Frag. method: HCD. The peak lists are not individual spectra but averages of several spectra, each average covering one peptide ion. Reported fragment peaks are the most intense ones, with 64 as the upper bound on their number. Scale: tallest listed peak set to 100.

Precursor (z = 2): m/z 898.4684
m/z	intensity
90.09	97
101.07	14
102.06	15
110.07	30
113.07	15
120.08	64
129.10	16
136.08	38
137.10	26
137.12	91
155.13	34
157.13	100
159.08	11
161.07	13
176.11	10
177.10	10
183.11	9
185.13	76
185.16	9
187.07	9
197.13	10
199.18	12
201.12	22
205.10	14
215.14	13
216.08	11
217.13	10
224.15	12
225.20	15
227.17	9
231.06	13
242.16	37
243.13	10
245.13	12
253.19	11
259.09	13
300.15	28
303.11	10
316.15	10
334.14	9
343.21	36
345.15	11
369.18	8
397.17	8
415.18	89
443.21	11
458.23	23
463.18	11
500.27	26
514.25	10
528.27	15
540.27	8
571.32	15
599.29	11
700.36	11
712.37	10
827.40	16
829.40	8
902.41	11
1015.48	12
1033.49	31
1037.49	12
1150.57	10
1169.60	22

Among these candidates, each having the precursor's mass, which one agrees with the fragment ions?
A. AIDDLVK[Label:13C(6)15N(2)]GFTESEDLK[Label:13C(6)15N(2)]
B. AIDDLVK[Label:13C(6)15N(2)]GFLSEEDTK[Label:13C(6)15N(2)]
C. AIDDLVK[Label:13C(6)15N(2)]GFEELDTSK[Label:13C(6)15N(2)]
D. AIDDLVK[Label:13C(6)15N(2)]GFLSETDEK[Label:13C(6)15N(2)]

C
Count of matched b and y ions: 9 for A, 8 for B, 13 for C and 8 for D.

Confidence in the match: firm, 99%
Fragment assignments: 102.06 (Imm-E), 120.08 (Imm-F), 137.12 (y1-H2O), 155.13 (y1), 157.13 (a2), 177.10 (int. GF-CO), 185.13 (b2), 205.10 (int. GF), 215.14 (int. EL-CO), 224.15 (y2-H2O), 231.06 (int. DD), 242.16 (y2), 243.13 (int. EL), 259.09 (int. EE), 300.15 (b3), 334.14 (int. GFE), 343.21 (y3), 397.17 (b4-H2O), 415.18 (b4), 443.21 (int. DDLV), 458.23 (y4), 463.18 (int. GFEE), 500.27 (a5), 528.27 (b5), 571.32 (y5), 700.36 (y6), 829.40 (y7), 1015.48 (y9-H2O), 1033.49 (y9), 1169.60 (y10)